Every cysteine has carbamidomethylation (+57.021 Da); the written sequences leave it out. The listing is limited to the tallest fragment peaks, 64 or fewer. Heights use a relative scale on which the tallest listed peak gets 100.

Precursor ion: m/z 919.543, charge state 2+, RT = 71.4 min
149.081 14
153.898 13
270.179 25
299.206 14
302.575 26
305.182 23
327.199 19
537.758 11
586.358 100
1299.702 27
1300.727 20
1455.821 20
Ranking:
* VGLIGVGSSGVQVVPAIASK | 90%
Modified residues: none | Monoisotopic mass: 1837.0673 Da | Organism: Aspergillus brasiliensis | Precursor neutral mass: 1837.071 Da | Residues the ladder does not order: V1-L3, G5-V14, P15-I17, A18-K20
What each peak is: 270.18: b3 | 305.18: y3 | 586.36: y6 | 1455.82: y16

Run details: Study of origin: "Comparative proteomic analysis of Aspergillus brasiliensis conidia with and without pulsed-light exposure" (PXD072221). The sample was sourced from Aspergillus brasiliensis CBS 101740. Recorded for this sample: strain: CBS 101740; material: conidia; treatment: pulsed light; dose: 1.24 J/cm2. Protein digestion was performed with trypsin. The mass spectrometer was Q Exactive HF.